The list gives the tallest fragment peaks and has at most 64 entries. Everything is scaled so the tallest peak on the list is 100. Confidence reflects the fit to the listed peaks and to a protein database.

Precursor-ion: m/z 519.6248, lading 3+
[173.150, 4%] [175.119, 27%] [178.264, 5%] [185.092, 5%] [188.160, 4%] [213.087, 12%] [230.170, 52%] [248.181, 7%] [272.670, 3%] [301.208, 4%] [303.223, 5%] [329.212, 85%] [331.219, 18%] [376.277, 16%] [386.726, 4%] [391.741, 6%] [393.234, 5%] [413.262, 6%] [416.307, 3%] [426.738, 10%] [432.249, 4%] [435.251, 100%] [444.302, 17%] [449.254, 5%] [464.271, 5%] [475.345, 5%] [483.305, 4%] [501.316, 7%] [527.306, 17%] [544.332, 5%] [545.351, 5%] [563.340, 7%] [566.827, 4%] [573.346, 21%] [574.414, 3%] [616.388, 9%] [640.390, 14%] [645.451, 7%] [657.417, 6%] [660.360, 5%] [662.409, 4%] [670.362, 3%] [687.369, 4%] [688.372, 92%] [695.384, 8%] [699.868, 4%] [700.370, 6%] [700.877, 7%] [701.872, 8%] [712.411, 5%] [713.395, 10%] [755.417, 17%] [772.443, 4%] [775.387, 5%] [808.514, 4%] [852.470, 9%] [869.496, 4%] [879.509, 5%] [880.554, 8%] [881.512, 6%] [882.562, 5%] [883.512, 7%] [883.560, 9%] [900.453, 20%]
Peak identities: 175.12 -> y1 +R; 544.33 -> y4 +NVR; 272.67 -> y4²⁺; 657.42 -> y5 +L; 329.21 -> y5²⁺; 772.44 -> y6 +D; 386.73 -> y6²⁺; 869.50 -> y7 +P; 435.25 -> y7²⁺; 331.22 -> b1 +(+229.16)-T; 444.30 -> b2 +L; 573.35 -> b3 +E; 688.37 -> b4 +D; 900.45 -> b6 +PD; 413.26 -> y3-NH3; 527.31 -> y4-NH3; 640.39 -> y5-NH3; 755.42 -> y6-NH3; 852.47 -> y7-NH3; 426.74 -> y7-NH3²⁺; 670.36 -> b4-H2O; 303.22 -> a1; 416.31 -> a2; 545.35 -> a3; 185.09 -> internal DP-CO; 213.09 -> internal DP; 483.31 -> internal LNVR; 695.38 -> internal PDLNVR; 230.17 -> whole tag
Proposed peptide: (+229.16)-TLEDPDLNVRR
ID confidence: almost certain, 99%
Other candidates: -
Mods: a TMT 6/10/11-plex tag on the N-terminus
Calculated mass: 1555.8521 Da
Precursor mass error: +0.3 ppm
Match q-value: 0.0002
Order taken from the database: N8-R10

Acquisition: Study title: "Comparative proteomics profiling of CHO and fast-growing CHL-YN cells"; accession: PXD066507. organism=Cricetulus griseus. Sample conditions: tmt channels: CHO-K1-IgG cells, CHL-YN-IgG cells, lung tissue (triplicates); fraction: 12. The sample was digested using trypsin. Instrument: Orbitrap Fusion Lumos; fragmentation: HCD.